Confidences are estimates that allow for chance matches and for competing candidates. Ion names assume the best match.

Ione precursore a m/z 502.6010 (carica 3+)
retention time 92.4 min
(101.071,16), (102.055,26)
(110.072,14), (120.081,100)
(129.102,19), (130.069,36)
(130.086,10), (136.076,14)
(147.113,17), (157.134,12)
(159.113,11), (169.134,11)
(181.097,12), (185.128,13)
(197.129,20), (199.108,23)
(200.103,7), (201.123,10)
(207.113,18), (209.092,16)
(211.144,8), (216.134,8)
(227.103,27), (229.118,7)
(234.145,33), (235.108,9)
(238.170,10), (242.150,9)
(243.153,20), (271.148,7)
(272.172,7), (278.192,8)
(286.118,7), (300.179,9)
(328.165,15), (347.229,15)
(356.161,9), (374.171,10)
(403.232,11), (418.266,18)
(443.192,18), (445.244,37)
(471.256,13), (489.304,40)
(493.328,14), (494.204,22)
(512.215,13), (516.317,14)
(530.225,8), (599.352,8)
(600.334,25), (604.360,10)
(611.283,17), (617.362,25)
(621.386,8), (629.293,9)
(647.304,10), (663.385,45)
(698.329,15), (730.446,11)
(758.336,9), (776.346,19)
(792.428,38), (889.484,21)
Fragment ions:
y1 +K	147.113
y2 +S	234.145
y3 +L	347.229
y4 +A	418.266
y5 +A	489.304
y6 +Q	617.362
y7 +I	730.446
b2 +EP	227.103
b3 +F	374.171
b6 +SSV	647.304
b7 +E	776.346
y1-H2O	129.102
y1-NH3	130.086
y2-H2O	216.134
y4-NH3²⁺	201.123
y6-H2O	599.352
y6-NH3	600.334
y6-H2O²⁺	300.179
b2-H2O	209.092
b3-H2O	356.161
b4-H2O	443.192
b5-H2O	530.225
b6-H2O	629.293
b7-H2O	758.336
a1	102.055
a2	199.108
internal AL-CO	157.134
internal AL	185.128
internal QA	200.103
internal FS-CO	207.113
internal VE	229.118
internal FS	235.108
internal IQ	242.150
immonium Q	101.071
immonium F	120.081
Likeliest peptide: EPFSSVEIQAALSK
ID confidence: firm
Elemental formula: C67H108N16O23
Calculated mass: 1504.7773 Da
Mass error: +2.6 ppm
Explained intensity: 57%
Organism: Homo sapiens
Precursor neutral mass: 1504.781 Da

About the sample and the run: The sample was prepared from Homo sapiens. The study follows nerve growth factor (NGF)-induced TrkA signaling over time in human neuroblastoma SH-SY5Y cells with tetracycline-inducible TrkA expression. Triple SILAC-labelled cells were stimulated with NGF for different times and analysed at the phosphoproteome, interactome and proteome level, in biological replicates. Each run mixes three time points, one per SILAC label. Triple SILAC (Lys0/Arg0, Lys4/Arg6, Lys8/Arg10) labelling; phosphopeptides enriched by SCX fractionation with TiO2 or by phosphotyrosine immunoprecipitation; proteome fractionated into 10 fractions; TrkA interactome pull-down; LC-MS/MS on Q Exactive. Precursor fragmentation: HCD.